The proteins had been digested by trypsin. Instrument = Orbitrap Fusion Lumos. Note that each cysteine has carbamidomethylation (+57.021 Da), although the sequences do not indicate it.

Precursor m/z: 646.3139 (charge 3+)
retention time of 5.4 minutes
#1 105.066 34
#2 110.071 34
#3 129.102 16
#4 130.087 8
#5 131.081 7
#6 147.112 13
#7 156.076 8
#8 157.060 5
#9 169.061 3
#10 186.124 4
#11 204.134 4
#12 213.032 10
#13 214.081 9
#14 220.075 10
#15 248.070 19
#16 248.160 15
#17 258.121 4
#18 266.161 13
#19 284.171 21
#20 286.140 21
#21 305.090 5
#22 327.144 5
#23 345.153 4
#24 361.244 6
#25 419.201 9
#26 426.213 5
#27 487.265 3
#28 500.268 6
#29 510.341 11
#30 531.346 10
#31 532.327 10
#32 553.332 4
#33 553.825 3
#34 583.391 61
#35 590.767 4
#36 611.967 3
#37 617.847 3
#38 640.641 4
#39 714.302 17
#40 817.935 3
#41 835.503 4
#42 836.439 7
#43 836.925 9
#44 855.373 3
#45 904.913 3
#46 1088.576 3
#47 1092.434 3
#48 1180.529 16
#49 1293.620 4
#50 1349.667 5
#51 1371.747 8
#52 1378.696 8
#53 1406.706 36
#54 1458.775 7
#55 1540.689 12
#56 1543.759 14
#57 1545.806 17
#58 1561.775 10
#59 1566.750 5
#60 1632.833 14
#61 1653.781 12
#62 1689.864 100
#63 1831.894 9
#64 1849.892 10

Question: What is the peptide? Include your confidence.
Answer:
- SCGSSSHENRPLDLLHK, near certain

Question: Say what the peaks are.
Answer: {"110.071": "imm H", "129.102": "y1-H2O", "130.087": "y1-NH3", "147.112": "y1", "220.075": "a2", "248.070": "b2", "266.161": "y2-H2O", "284.171": "y2", "305.090": "b3", "510.341": "y4", "553.332": "y9++", "617.847": "y10++", "640.641": "precursor-NH3+++", "714.302": "b13++", "835.503": "y7", "836.439": "y15-H2O++", "836.925": "y15-NH3++", "1371.747": "y11", "1458.775": "y12", "1540.689": "b14", "1545.806": "y13", "1632.833": "y14", "1653.781": "b15", "1689.864": "y15", "1831.894": "y16-H2O", "1849.892": "y16"}